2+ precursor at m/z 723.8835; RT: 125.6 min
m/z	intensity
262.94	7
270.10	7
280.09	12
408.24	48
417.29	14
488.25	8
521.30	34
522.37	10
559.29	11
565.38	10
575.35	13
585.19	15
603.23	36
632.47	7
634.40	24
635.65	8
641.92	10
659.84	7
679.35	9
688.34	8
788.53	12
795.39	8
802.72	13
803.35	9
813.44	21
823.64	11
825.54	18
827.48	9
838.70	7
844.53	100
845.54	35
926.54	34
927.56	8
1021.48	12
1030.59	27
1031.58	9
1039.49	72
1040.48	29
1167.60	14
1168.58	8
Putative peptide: DTAEWPLLLKNF [firm, 99%]
Mods: none; Elemental formula: C69H103N15O19; Explained intensity: 80%; Backbone bonds with an ion: 6 of 11; Source protein: H/ACA ribonucleoprotein complex subunit cbf5 (cbf5, O14007); Taxon: Schizosaccharomyces pombe; Observed mass: 1445.752 Da; Order taken from the database: D1-E4, P6-L7, N11-F12
Ion assignments: y2 (280.09), y3 (408.24), y4 (521.30), y5 (634.40), y7 (844.53), y8 (1030.59), b4 (417.29), b5 (603.23), b7 (813.44), b8 (926.54), b9 (1039.49), b10 (1167.60), y7-NH3 (827.48), b3-H2O (270.10), b5-H2O (585.19), b7-H2O (795.39), b9-H2O (1021.48), b11-H2O²⁺ (632.47), a5 or b10-H2O²⁺ (575.35), y4 M+1 (522.37), y7 M+1 (845.54), b8 M+1 (927.56), y8 M+1 (1031.58), b9 M+1 (1040.48), b10 M+1 (1168.58)

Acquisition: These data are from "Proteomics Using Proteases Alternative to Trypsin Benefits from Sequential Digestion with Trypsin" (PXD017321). Material from Schizosaccharomyces pombe OY26 was analysed. Sample conditions: strain: oy26; material: whole cell lysate; extract: in-gel digest with AspN. Protease: Asp-N. The instrument in this experiment was LTQ Orbitrap Elite; ions were fragmented by CID. Fragment tolerance: 0.5 m/z.